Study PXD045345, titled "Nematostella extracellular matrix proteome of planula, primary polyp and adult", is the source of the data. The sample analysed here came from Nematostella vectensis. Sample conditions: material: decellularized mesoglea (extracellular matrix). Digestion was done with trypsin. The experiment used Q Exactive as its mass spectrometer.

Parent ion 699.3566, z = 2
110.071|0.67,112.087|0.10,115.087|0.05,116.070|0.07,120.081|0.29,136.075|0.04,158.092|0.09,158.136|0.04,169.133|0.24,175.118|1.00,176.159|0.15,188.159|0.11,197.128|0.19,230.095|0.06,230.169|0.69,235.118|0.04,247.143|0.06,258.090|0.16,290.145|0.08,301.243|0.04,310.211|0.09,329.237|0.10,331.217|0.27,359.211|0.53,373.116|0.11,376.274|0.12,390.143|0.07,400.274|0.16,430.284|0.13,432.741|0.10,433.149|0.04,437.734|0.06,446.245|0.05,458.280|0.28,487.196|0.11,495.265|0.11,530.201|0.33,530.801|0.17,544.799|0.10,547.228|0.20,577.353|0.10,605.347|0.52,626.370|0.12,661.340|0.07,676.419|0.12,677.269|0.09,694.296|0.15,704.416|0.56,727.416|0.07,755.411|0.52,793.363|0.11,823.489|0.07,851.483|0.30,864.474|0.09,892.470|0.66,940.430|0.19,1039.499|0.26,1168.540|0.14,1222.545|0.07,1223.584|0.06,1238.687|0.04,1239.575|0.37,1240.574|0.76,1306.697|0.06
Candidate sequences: {"[TMT6plex]-EVFVFPC[Carbamidomethyl]DR": "almost certain, 99%"}
Mods: a TMT 6/10/11-plex tag on the N-terminus and carbamidomethylation on C7
Calculated mass: 1396.7012 Da
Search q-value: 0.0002
Residues whose order the peaks leave open: P6-C7
Marked peaks:
Imm-R-17: 112.087
Imm-F: 120.081
y1-17: 158.092
y1: 175.118
int. PC[Carbamidomethyl]-28: 230.095
intact tag: 230.169
int. VF: 247.143
int. PC[Carbamidomethyl]: 258.090
y2: 290.145
a1: 331.217
b1: 359.211
int. PC[Carbamidomethyl]D: 373.116
a2: 430.284
y3-17: 433.149
b2: 458.280
y4-17: 530.201
y4: 547.228
a3: 577.353
b3: 605.347
a4: 676.419
y5-17: 677.269
y5: 694.296
b4: 704.416
y6: 793.363
a5: 823.489
b5: 851.483
y7: 940.430
y8: 1039.499
b8: 1223.584